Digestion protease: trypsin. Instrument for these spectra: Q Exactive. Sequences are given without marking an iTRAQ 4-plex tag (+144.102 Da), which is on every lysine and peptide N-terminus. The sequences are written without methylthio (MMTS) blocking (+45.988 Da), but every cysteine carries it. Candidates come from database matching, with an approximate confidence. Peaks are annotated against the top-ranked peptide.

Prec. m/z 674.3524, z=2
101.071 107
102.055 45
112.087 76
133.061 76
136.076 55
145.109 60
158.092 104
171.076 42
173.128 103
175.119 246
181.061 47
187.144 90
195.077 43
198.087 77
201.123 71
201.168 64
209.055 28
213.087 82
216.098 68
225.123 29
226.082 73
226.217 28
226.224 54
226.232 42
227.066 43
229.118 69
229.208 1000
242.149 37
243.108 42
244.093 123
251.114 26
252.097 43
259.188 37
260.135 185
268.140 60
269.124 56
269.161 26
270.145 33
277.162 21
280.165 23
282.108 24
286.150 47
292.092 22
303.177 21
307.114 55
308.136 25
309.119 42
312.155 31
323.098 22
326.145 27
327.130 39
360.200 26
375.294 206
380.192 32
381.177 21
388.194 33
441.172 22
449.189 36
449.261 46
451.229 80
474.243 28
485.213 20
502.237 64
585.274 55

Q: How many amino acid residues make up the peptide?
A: It has 10 residues.

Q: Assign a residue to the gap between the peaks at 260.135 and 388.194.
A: That is a gap of 128.059, so it matches glutamine (Q) (residue mass 128.059).

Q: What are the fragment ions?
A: 175.119 [y1 +R], 303.177 [y2 +Q], 260.135 [b1 +D], 388.194 [b2 +Q], 502.237 [b3 +N], 158.092 [y1-NH3], 286.150 [y2-NH3], 485.213 [b3-NH3], 585.274 [b4-H2O], 360.200 [a2], 474.243 [a3], 101.071 [imm(Q)], 102.055 [imm(E)], 112.087 [imm(R-NH3)], 145.109 [whole tag]

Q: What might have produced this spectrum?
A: DQNTVETLQR
Certainty: 99%
Lower-ranked matches: -

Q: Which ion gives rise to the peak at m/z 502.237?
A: The peak at m/z 502.237 is assigned to b3, which represents the first 3 residues (DQN), charge 1+.

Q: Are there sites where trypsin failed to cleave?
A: No.